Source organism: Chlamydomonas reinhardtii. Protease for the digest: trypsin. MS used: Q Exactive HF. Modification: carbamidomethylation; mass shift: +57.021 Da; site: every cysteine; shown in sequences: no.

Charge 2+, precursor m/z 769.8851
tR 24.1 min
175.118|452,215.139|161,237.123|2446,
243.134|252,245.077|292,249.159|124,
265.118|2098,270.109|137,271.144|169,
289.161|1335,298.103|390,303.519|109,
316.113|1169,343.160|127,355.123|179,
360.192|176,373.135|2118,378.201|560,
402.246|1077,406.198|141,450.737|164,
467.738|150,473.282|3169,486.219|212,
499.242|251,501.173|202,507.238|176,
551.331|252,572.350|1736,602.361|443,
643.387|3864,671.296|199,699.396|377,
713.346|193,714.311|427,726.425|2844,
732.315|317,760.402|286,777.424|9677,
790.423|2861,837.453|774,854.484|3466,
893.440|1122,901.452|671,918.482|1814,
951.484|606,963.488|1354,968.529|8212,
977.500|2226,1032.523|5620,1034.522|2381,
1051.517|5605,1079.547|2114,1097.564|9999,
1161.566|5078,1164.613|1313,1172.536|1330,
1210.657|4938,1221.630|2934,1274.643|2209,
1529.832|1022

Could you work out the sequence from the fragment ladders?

The 2+ precursor at m/z 769.8851 corresponds to a neutral mass of 1537.756 Da.

The y series is read from the C-terminus and starts from water plus a proton (19.018):
y1 175.118: +156.100 = R
y 289.161: +114.043 = possibly N, or G + G
y 402.246: +113.085 = L/I
y 473.282: +71.036 = A
y 572.350: +99.068 = V
y 643.387: +71.037 = A
y 790.423: +147.036 = M(+15.99)
y 918.482: +128.059 = Q
y 1032.523: +114.041 = N
y 1161.566: +129.043 = E
y 1274.643: +113.077 = L/I
Subtracting the last y ion from MH+: 264.12 = a gap consistent with T + Y

Take a proton (1.007) as the start and read the b series from the N-terminus:
b2 265.118: +264.111 = a gap consistent with T + Y
b3 378.201: +113.083 = L/I

That gives <264.111>LENQM[Oxidation]AVAL<114.043>R; these steps do not settle the rest. L is written for L/I.

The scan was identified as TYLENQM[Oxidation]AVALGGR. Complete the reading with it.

264.111 Da is TY, whose residues add up to 264.111.
114.043 Da is GG, whose residues add up to 114.043.
Calculated mass 1537.756 Da; observed 1537.756 Da.

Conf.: firm, 99%
Fragment ions: 175.118 (y1), 237.123 (a2), 265.118 (b2), 289.161 (y3), 360.192 (b3-H2O), 378.201 (b3), 402.246 (y4), 406.198 (internal YLE), 473.282 (y5), 572.350 (y6), 643.387 (y7), 726.425 (y8-CH4SO), 732.315 (b6-NH3), 790.423 (y8), 854.484 (y9-CH4SO), 901.452 (y9-NH3), 918.482 (y9), 968.529 (y10-CH4SO), 1032.523 (y10), 1097.564 (y11-CH4SO), 1161.566 (y11), 1210.657 (y12-CH4SO), 1274.643 (y12)